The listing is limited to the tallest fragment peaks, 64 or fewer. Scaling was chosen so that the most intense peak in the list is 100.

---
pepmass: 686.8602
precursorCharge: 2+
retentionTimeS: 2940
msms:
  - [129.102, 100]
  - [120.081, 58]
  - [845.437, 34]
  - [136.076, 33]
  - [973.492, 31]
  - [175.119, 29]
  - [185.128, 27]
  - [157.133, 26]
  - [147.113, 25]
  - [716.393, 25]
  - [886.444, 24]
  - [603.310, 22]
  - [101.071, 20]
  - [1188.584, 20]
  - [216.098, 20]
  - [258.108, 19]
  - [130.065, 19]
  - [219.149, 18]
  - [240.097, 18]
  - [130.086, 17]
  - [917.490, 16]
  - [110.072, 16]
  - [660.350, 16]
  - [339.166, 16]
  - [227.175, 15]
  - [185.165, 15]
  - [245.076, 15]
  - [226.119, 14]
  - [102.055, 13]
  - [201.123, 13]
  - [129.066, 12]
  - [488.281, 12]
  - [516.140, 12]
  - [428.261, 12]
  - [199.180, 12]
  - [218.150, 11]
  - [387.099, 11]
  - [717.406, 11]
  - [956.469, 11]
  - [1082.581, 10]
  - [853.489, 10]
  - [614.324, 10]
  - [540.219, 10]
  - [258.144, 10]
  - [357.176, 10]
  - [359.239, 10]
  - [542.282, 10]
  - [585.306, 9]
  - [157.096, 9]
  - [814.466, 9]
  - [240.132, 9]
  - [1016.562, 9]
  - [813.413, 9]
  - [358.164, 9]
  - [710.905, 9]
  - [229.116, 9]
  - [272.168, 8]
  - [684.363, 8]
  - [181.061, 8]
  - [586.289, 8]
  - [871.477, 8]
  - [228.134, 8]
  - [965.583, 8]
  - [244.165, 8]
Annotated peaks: imm Q (101.071) | imm E (102.055) | a2 (157.133) | y1 (175.119) | b2 (185.128) | a3 (244.165) | int. ELD (358.164) | y3 (359.239) | y4 (488.281) | y5 (603.310) | y6 (716.393) | y7 (845.437) | y8-17 (956.469) | y8 (973.492) | y10 (1188.584)
Putative peptide: IASQQELDEALR
Confidence in the match: 99%
Close rivals: none
PTMs: none; Theoretical neutral mass: 1371.6994 Da; Precursor error: +4.7 ppm; Explained intensity: 28%; Backbone bonds with an ion: 8 of 11

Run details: Sample origin: Nasonia vitripennis. Proteins were digested with trypsin. Instrument: Q Exactive HF.